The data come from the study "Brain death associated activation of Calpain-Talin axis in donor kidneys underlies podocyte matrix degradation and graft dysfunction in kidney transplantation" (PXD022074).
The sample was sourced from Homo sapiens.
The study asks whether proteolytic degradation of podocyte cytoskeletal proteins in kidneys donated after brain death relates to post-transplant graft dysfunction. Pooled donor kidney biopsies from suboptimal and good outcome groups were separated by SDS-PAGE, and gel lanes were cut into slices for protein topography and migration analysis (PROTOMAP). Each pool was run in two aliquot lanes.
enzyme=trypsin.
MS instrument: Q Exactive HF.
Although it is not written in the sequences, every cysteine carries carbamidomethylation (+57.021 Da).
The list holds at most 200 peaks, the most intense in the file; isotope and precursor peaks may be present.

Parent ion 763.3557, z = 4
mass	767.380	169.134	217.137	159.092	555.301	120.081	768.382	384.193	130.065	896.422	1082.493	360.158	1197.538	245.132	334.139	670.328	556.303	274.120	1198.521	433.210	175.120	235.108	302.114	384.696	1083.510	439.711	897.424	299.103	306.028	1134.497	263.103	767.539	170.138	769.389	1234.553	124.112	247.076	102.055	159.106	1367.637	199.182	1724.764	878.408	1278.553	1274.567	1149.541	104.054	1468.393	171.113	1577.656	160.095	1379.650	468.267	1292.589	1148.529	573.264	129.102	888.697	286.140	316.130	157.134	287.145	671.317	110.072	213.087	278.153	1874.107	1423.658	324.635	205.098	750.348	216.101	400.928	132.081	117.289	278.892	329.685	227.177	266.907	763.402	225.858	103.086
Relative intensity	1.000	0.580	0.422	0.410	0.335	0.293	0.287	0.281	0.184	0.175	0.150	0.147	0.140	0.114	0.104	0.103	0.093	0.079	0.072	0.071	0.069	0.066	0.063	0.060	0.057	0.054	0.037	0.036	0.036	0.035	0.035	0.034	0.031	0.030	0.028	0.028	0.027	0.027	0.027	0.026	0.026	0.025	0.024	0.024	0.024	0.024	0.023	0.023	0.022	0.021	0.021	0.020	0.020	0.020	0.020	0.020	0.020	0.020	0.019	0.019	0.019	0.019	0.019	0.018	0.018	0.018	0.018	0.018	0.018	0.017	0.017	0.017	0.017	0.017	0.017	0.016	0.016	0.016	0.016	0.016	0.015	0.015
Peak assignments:
immonium E 102.055
immonium M 104.054
immonium H 110.072
immonium F 120.081
immonium W 159.092
immonium W M+1 160.095
int(GL) 171.113
y1 175.120
int(FG) 205.098
int(PD) 213.087
a2 217.137
int(DF-CO) 235.108
b2 245.132
int(MD) 247.076
int(DF) 263.103
int(DW-CO) 274.120
y5 2+ 278.153
int(GLD) 286.140
int(DW) 302.114
int(WE) 316.130
int(DFA) 334.139
b3 360.158
y7 2+ 384.193
y7 2+ M+1 384.696
int(FGLD) 433.210
y8-H2O 2+ 439.711
y4 468.267
y5 555.301
y5 M+1 556.303
y6 670.328
y7-NH3 750.348
y7 767.380
y7 M+1 768.382
y7 M+2 769.389
y8-H2O 878.408
y8 896.422
y8 M+1 897.424
y9 1082.493
b10 1148.529
b10 M+1 1149.541
y10 1197.538
y11-H2O 1292.589
y12 1367.637
Sequence: LMDFAIERGDTEGTFGLDWEPDSGHVR (high, 90%)
Modifications: none | Elemental formula: C133H196N36O45S | Precursor mass error: +2.0 ppm | Cleavages seen: 12 of 26 | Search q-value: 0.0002 | Source protein: Cadherin-16 (CDH16, O75309) | Position in protein: 485-511 | Neutral mass: 3049.394 Da